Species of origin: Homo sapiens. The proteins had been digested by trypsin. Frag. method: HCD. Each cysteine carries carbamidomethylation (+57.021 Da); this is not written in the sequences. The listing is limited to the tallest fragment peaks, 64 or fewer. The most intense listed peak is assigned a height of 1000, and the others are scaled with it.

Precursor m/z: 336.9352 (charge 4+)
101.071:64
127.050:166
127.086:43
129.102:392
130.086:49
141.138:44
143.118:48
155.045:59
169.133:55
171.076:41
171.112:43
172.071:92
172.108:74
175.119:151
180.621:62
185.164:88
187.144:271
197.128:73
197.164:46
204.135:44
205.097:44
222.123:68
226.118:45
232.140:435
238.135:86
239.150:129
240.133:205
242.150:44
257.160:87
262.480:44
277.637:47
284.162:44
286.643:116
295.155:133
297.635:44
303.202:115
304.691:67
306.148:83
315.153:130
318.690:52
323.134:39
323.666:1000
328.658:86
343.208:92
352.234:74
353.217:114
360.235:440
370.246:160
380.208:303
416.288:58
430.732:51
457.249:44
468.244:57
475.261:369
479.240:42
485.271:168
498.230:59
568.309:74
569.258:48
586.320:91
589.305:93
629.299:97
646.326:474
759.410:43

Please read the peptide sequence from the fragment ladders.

For the precursor at m/z 336.9352 in charge state 4+, the neutral mass is 1343.712 Da.

y ladder, starting at 19.018 for water plus a proton, read from the C-terminus:
y1 175.119: +156.101 = R
y2 232.140: +57.021 = G
y3 360.235: +128.095 = K
y4 475.261: +115.026 = D
y5 589.305: +114.044 = N
y6 646.326: +57.021 = G
y7 759.410: +113.084 = L/I
Last y -> MH+ (whole peptide): 585.31 = a gap, left open

Beginning at a proton (1.007), read the b ions from the N-terminus:
b2 257.160: +256.153 = maybe K + Q; order not shown
b3 370.246: +113.086 = L/I
b4 485.271: +115.025 = D
b5 586.320: +101.049 = T

Together the steps give [256.153 Da]LDTLGNDKGR, with each open stretch written as its mass. Read L as L or I.

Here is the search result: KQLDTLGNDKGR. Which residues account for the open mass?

KQ accounts for the 256.153 gap (calc. 256.154).
Calculated mass 1343.716 Da; observed 1343.712 Da.

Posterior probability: 0.99
Annotated peaks: 101.07 [imm(Q)], 143.12 [internal LG-CO], 171.11 [internal LG], 172.07 [internal GN], 172.11 [y3-NH3 2+], 175.12 [y1], 180.62 [y3 2+], 232.14 [y2], 238.14 [y4 2+], 239.15 [b2-H2O], 240.13 [b2-NH3], 242.15 [internal QL], 257.16 [b2], 286.64 [y5-NH3 2+], 295.16 [y5 2+], 315.15 [y6-NH3 2+], 323.67 [y6 2+], 343.21 [y3-NH3], 352.23 [b3-H2O], 353.22 [b3-NH3], 360.24 [y3], 370.25 [b3], 380.21 [y7 2+], 430.73 [y8 2+], 457.25 [y4-H2O], 468.24 [b4-NH3], 475.26 [y4], 479.24 [y9-H2O 2+], 485.27 [b4], 568.31 [b5-H2O], 586.32 [b5], 589.31 [y5], 629.30 [y6-NH3], 646.33 [y6], 759.41 [y7]